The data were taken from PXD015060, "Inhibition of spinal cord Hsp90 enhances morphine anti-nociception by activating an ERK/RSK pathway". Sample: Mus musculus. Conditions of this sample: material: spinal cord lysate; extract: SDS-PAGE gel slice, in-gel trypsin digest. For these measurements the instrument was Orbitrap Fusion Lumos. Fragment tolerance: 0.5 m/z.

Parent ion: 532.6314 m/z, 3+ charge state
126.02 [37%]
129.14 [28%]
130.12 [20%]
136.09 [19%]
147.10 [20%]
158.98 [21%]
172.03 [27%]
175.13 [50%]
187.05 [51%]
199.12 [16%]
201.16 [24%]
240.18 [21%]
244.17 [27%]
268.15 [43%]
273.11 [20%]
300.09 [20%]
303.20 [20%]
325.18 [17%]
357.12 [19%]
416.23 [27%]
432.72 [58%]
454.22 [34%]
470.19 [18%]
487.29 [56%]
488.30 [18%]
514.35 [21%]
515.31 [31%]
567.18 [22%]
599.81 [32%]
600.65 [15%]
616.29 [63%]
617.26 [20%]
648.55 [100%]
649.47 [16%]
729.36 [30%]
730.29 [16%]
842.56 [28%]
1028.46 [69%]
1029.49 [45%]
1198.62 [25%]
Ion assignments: y1 175.13, y2 303.20, y3 416.23, y4 487.29, y4²⁺ 244.17, y5 616.29, y6 729.36, y7 842.56, y9 1028.46, y9²⁺ 515.31, y10 1198.62, y10²⁺ 599.81, y11²⁺ 648.55, y11³⁺ 432.72, b3 172.03, a4 273.11, y4 13C 488.30, y5 13C 617.26, y6 13C 730.29, y9 13C 1029.49
Candidates: {"GGGEPK[+42.0106]GELLEAIKR": "99%"}
PTMs: acetylation on K6; Theoretical neutral mass: 1594.8679 Da; Cleavages seen: 11 of 14; Protein match: Superoxide dismutase [Mn], mitochondrial (Sod2, P09671); Residues: 109-123; Species: Mus musculus; Observed mass: 1594.872 Da